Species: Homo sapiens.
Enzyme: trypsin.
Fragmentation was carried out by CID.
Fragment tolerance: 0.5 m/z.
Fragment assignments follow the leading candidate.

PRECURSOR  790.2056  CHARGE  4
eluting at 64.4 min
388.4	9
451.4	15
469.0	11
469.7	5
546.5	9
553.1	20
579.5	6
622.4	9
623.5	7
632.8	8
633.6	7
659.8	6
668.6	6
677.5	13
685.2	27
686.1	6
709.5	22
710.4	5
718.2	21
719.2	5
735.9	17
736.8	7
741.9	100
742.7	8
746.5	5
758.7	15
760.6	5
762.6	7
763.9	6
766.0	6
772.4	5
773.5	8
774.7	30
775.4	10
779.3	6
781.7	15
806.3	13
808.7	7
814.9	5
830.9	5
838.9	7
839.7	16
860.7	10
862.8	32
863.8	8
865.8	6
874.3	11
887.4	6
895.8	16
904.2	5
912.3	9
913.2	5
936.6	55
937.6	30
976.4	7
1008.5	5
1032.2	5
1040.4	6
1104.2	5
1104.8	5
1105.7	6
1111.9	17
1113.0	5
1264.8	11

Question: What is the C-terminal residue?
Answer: K = lysine.

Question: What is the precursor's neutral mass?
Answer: Taking the proton mass 1.00728 off the m/z and then multiplying by 4 gives 3156.793 Da.

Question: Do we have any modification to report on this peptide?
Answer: Yes. On the peptide: a TMTpro tag on K2, a TMTpro tag on K13 and a TMTpro tag on K18.

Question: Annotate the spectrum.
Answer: y1 +K(tmtpro) (451.4); y2 +Q (579.5); y4 +ME (839.7); y5 +P (936.6); y5^2+ (469.0); y6^2+ +K(tmtpro) (685.2); y8^2+ +EL (806.3); y9^2+ +L (862.8); y10^2+ +V (912.3); y11^2+ +Q (976.4); y12^2+ +Q (1040.4); y13^2+ +Q (1104.2); b8^2+ (668.6); b9^2+ +V (718.2); b10^2+ +L (774.7); b12^2+ +EL (895.8); b13^2+ +K(tmtpro) (1111.9); b13^3+ or y7^2+ (741.9); b16^3+ or y16-H2O^3+ (860.7); y5 13C (937.6)

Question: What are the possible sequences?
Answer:
  QK(tmtpro)DFQQQQVLELK(tmtpro)PMEQK(tmtpro), probability 99%